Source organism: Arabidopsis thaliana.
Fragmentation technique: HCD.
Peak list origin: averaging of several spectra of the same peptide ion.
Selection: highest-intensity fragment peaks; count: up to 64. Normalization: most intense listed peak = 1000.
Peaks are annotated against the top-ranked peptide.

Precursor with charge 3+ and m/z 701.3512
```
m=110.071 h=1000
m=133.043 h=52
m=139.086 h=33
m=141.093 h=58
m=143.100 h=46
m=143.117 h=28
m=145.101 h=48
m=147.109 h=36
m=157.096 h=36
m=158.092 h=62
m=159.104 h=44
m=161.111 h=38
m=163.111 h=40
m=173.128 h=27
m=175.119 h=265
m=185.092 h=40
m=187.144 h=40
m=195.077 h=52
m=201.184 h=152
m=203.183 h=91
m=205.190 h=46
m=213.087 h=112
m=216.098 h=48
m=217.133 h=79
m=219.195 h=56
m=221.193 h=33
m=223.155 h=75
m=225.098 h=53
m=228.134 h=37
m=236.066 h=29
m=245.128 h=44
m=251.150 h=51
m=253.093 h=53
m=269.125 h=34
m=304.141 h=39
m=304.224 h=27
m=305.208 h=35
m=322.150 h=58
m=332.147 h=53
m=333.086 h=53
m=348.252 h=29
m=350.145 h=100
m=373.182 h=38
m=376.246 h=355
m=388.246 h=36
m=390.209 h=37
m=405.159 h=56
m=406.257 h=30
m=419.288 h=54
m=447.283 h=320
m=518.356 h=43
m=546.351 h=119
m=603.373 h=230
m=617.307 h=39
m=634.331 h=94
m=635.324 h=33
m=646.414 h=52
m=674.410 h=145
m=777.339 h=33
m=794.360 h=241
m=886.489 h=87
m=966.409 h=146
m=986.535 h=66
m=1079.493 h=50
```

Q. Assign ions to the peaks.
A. immonium H 110.071; b1 376.246; b2 447.283; y1 175.119; y6 794.360; b4 603.373; y8 966.409; b5 674.410; b3 546.351; PD internal 213.087; PDH internal 350.145; y5 634.331; b7 886.489; PF-CO internal 217.133; HL-CO internal 223.155; y1-NH3 158.092; C(cam)PF internal 405.159; a2 419.288; DH internal 253.093; GDC(cam) internal 333.086; DH-CO internal 225.098; immonium C(cam) 133.043; a5 646.414; HL internal 251.150; y9 1079.493; SQ internal 216.098; PF internal 245.128; a3 518.356; PD-CO internal 185.092; y5-NH3 617.307; y3-NH3 373.182; y3 390.209; AVG internal 228.134; VG internal 157.096; whole tag 305.208; y5 isotope 635.324; y6-NH3 777.339; a1 348.252

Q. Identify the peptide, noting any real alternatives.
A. (itraq8)-AAVGAPDHLGDC(cam)PFSQR 99%

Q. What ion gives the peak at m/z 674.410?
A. The m/z 674.410 peak is b5, meaning the first 5 residues (AAVGA), charge 1+.

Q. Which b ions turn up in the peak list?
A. b1, b2, b3, b4, b5 and b7.